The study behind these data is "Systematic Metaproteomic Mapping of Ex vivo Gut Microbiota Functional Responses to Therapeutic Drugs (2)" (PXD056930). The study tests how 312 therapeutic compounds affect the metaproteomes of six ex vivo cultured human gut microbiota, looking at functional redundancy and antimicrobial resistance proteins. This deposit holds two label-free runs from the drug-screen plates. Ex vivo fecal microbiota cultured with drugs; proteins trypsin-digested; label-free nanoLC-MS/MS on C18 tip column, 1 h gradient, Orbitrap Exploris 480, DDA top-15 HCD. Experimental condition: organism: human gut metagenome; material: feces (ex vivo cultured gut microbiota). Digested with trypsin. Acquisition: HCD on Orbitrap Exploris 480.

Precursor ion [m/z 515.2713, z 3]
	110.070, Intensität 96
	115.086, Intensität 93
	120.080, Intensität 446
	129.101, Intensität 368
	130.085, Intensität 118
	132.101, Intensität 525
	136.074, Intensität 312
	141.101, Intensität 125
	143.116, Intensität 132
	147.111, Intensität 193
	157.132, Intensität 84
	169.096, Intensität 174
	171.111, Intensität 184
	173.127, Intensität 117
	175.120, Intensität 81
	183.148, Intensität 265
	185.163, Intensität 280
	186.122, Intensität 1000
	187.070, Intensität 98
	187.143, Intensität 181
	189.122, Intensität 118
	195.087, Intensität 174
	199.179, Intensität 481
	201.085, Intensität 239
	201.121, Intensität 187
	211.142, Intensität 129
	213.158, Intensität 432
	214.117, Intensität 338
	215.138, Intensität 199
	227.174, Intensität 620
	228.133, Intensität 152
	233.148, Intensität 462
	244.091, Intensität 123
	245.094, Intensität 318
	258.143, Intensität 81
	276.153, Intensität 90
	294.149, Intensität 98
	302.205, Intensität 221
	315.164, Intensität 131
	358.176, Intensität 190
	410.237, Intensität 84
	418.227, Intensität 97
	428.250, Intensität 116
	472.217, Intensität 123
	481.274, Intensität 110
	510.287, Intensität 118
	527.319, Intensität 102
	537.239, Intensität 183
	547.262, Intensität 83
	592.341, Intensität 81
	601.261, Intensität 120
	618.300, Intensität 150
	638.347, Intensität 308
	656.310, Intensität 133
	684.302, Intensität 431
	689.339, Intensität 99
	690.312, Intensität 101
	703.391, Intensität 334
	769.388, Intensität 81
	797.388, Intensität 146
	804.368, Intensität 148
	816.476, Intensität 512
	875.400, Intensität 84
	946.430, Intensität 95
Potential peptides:
1. AGVASIVAADAAEAAEK - 90%
Modifications: none
Theoretical neutral mass: 1542.7890 Da
Share of listed intensity explained: 14%
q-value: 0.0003
Measured neutral mass: 1542.792 Da
Interpreted peaks: y1-18 at 129.101, y1-17 at 130.085, y1 at 147.111, b3 at 228.133, y2-18 at 258.143, y2 at 276.153, y4 at 418.227, b6-18 at 481.274, y5 at 547.262, y6 at 618.300, y7 at 689.339, y8 at 804.368, y9 at 875.400, y10 at 946.430